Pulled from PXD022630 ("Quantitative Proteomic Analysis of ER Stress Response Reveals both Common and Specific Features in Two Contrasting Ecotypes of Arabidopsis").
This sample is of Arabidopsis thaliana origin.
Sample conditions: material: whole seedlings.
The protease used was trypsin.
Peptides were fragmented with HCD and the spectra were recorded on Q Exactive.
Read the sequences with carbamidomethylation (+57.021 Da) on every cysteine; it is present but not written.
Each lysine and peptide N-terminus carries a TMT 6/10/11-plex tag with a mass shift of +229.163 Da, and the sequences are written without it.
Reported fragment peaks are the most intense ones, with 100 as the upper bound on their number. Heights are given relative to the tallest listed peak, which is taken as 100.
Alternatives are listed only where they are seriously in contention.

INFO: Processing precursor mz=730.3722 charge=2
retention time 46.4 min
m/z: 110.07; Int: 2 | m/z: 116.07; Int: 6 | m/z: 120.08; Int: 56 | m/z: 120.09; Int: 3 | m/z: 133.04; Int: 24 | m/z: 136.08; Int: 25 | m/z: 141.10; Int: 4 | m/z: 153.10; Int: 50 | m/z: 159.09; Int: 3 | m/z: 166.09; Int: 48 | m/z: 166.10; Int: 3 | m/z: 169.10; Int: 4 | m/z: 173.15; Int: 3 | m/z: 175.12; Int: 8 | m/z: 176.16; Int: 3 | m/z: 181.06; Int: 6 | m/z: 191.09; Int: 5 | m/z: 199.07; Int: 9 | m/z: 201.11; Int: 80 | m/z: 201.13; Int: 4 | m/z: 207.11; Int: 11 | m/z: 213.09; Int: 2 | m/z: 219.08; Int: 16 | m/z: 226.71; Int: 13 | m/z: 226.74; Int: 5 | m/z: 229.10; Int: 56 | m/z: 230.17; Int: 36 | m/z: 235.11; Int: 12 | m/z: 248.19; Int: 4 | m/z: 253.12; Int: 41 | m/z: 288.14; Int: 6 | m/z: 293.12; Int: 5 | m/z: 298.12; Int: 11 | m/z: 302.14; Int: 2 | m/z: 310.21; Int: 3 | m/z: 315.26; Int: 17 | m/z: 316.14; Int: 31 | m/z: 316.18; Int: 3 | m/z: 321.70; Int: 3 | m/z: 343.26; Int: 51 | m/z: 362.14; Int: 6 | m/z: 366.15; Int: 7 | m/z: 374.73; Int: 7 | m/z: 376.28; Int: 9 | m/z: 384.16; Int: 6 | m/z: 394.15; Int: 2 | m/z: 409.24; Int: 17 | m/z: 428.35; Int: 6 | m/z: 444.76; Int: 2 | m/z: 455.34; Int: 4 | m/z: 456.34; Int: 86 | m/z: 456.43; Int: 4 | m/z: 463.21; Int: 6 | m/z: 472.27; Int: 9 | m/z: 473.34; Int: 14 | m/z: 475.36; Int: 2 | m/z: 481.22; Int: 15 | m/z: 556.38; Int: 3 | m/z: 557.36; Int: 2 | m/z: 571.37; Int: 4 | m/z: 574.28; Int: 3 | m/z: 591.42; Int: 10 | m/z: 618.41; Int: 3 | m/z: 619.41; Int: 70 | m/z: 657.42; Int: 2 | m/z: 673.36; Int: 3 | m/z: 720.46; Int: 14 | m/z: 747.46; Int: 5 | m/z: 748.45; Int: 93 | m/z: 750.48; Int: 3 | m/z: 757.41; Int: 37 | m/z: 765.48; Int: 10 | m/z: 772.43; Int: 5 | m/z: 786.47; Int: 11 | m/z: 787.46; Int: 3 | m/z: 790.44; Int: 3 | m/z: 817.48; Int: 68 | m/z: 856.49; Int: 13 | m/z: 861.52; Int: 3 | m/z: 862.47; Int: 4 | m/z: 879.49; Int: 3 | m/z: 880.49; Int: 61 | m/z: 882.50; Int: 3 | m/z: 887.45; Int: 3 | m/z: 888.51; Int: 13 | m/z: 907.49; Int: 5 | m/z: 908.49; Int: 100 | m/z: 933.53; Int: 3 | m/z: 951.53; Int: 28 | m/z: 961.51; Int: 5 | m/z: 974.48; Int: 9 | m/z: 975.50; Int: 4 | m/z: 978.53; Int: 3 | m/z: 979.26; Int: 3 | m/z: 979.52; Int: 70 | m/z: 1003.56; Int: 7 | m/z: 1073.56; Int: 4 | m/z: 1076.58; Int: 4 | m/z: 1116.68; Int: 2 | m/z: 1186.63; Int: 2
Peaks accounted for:
- y1 +F, 166.09
- y2 +S, 253.12
- y3 +M, 384.16
- y4 +P, 481.22
- b1 +L, 343.26
- b2 +L, 456.34
- b3 +Y, 619.41
- b4 +E, 748.45
- b5 +C, 908.49
- b6 +A, 979.52
- b7 +P, 1076.58
- y2-18, 235.11
- y3-18, 366.15
- y4-18, 463.21
- b6-18, 961.51
- a1, 315.26
- a2, 428.35
- a3, 591.42
- a4, 720.46
- a5, 880.49
- a6, 951.53
- AP-28 internal, 141.10
- AP internal, 169.10
- MS-28 internal, 191.09
- PM-28 internal, 201.11
- MS internal, 219.08
- PM internal, 229.10
- YE internal, 293.12
- PMS-18 internal, 298.12
- PMS internal, 316.14
- imm(F), 120.08
- imm(C(cam)), 133.04
- imm(Y), 136.08
- whole tag, 230.17
Candidate peptides:
1. LLYECAPMSF | very strong, 99%
PTMs: only the fixed ones
Formula: C64[13C]4H103N12[15N]O18S2
Theoretical neutral mass: 1458.7090 Da
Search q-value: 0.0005
Precursor neutral mass: 1458.730 Da
Cleavage: one end was not made by the enzyme
Residues the ladder does not order: none